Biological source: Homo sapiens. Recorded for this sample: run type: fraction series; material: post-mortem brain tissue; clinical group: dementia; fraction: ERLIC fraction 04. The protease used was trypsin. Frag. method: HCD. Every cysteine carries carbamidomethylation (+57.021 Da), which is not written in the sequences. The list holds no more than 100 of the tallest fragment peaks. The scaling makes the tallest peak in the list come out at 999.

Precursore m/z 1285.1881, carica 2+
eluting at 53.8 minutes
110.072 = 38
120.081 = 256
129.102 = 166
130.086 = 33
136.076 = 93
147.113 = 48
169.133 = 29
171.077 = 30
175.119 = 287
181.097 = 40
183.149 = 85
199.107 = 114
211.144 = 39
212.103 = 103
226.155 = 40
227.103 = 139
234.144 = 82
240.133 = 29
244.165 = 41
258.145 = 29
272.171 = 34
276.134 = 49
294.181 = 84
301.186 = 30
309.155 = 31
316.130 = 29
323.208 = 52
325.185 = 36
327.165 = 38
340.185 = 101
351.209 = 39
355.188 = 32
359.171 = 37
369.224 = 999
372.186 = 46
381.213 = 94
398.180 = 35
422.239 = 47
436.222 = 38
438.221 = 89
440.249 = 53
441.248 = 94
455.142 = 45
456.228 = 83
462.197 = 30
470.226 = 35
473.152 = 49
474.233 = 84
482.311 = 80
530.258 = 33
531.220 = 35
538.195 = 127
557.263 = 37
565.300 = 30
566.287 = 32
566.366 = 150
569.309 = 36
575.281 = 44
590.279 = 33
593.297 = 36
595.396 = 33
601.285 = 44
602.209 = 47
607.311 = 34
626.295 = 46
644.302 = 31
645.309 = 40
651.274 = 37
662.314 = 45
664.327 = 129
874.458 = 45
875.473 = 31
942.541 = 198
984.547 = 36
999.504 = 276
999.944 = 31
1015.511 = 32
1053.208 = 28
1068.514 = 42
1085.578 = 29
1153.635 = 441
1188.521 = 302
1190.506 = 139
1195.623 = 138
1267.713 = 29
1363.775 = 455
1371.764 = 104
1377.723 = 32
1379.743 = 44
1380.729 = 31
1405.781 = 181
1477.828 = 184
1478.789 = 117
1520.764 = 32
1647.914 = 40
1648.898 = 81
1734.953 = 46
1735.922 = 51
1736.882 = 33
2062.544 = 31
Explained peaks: [(369.22, "y3"), (1363.78, "y12"), (1153.64, "y10"), (175.12, "y1"), (120.08, "imm. F"), (942.54, "y8"), (1477.83, "y13"), (136.08, "imm. Y"), (482.31, "y4"), (422.24, "NPLP internal"), (372.19, "SGLN internal"), (1734.95, "y16"), (1647.91, "y15"), (325.19, "LNP internal"), (272.17, "y2"), (595.40, "y5"), (309.16, "PNP internal"), (462.20, "NPSY internal"), (258.15, "SGL internal"), (240.13, "SGL-H2O internal")]
Likeliest peptide: (ac)-FSTSGLSISGLNPLPNPSYLLPPR
Confidence in the match: high
Next best: none
Modifications: acetylation on the N-terminus | Molecular formula: C118H185N29O35 | Error: +1.1 ppm | Observed mass: 2568.362 Da